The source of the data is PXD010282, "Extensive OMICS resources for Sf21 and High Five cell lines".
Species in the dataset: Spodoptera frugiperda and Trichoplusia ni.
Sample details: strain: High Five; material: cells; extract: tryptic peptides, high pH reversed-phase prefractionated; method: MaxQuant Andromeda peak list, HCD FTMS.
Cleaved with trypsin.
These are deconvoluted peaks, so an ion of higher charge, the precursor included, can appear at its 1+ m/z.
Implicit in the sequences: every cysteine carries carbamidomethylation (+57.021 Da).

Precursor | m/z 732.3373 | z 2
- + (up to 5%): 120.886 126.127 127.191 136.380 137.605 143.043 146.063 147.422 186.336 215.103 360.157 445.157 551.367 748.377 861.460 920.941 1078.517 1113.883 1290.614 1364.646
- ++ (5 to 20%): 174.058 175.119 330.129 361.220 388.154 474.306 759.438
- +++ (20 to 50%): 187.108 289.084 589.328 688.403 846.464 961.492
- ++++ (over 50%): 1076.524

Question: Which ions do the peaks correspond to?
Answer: 175.12 -> y1 +R | 361.22 -> y3 +SV | 474.31 -> y4 +L | 589.33 -> y5 +D | 688.40 -> y6 +V | 759.44 -> y7 +A | 846.46 -> y8 +S | 961.49 -> y9 +D | 1076.52 -> y10 +D | 1290.61 -> y12 +DV | 174.06 -> b1 +[Acetyl]-M | 289.08 -> b2 +D | 388.15 -> b3 +V | 146.06 -> a1 | 360.16 -> a3 | 187.11 -> int(SV) | 215.10 -> int(DV) | 330.13 -> int(DVD) | 445.16 -> int(DVDD)

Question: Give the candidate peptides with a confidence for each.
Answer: {"[Acetyl]-MDVDDSAVDLSVR": "99%"}

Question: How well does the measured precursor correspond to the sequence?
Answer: Calc. m/z 732.3378, error -0.6 ppm.